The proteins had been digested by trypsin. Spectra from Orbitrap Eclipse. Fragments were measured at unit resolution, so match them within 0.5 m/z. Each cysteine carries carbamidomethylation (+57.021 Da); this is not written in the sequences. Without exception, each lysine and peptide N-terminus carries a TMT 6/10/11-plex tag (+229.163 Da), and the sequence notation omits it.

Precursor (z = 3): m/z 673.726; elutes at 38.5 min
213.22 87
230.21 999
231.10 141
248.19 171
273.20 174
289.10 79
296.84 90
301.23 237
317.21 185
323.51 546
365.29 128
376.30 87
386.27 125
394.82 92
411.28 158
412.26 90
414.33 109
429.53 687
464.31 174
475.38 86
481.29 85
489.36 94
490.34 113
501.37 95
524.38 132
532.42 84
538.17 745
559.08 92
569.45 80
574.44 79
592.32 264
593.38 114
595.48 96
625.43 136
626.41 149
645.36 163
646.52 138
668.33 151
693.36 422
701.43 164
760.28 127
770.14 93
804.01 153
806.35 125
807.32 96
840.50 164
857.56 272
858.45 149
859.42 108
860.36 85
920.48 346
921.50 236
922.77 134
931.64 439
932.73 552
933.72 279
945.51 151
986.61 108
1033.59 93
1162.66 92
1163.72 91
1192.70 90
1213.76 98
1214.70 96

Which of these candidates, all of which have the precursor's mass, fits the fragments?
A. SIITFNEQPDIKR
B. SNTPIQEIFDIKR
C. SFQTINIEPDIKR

Chosen: C (SFQTINIEPDIKR).

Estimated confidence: 0.99
Annotation: a1 289.10, b1 317.21, y5++ 429.53, b2 464.31, y2 532.42, b3-H2O 574.44, b3 592.32, b3 isotope 593.38, y3 645.36, b4 693.36, y5-NH3 840.50, y5 857.56, y5 isotope 858.45, b6 920.48, b6 isotope 921.50, y6 986.61, b7 1033.59, b8 1162.66, y8 1213.76